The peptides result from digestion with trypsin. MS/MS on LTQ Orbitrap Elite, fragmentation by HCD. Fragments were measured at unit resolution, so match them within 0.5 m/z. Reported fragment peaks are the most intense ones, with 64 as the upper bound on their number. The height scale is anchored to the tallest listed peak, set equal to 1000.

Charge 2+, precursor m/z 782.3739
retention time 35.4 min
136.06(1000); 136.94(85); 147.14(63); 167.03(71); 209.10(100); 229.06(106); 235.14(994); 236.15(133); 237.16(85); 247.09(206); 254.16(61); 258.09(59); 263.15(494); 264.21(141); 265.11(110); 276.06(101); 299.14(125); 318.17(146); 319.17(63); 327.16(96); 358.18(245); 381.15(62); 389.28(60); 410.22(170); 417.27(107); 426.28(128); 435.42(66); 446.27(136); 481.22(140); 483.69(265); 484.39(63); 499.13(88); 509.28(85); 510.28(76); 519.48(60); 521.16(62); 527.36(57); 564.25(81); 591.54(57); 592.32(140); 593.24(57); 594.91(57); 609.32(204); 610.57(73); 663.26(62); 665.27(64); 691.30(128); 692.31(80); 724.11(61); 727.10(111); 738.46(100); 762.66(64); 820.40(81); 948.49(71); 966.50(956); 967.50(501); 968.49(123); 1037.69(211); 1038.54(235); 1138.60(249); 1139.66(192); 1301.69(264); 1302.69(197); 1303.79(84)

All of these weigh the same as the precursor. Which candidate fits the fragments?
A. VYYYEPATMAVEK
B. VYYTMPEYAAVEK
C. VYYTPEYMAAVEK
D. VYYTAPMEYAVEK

D. The b and y ions that match come to 7 for A, 10 for B, 10 for C and 15 for D.

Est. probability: 0.99
Peak labels:
* 136.06 = immonium Y
* 235.14 = a2
* 966.50 = y8
* 967.50 = y8 iso1
* 263.15 = b2
* 483.69 = y8++
* 1301.69 = y11
* 1138.60 = y10
* 358.18 = y3-NH3
* 609.32 = y5
* 1302.69 = y11 iso1
* 1139.66 = y10 iso1
* 592.32 = y5-NH3
* 446.27 = y4
* 426.28 = b3
* 276.06 = y2
* 738.46 = y6
* 509.28 = b4-H2O
* 948.49 = y8-H2O
* 435.42 = y7++
* 147.14 = y1
* 519.48 = y9++
* 258.09 = y2-H2O
* 527.36 = b4
* 593.24 = y5-NH3 iso1